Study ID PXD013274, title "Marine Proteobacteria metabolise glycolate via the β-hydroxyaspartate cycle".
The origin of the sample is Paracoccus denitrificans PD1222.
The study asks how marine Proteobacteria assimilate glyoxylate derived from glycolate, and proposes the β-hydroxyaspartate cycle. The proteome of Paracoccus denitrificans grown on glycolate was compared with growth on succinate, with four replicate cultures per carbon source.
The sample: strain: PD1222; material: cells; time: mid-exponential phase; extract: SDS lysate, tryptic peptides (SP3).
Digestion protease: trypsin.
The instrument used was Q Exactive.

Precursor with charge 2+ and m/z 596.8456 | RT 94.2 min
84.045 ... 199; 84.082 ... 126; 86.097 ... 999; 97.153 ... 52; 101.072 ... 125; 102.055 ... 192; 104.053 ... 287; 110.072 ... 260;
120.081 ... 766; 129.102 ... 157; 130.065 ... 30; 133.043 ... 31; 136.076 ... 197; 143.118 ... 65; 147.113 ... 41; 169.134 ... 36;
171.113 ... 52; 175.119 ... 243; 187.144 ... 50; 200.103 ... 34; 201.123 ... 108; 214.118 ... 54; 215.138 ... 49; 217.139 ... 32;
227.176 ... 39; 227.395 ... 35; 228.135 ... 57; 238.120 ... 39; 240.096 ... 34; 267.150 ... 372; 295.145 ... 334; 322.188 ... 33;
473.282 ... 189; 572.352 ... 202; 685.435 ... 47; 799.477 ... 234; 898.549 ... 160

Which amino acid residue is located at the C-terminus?
Arginine (R).

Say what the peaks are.
y1 +R at 175.119, y5 at 473.282, y6 +V at 572.352, y7 +L at 685.435, y8 +N at 799.477, y9 +V at 898.549, b2 +FF at 295.145, a2 at 267.150, internal AV-CO at 143.118, internal AV at 171.113, internal GAA at 200.103, internal VN at 214.118, internal NL at 228.135, immonium L/I at 86.097, immonium F at 120.081

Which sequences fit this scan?
FFVNLVGAAVR (confidence 0.99)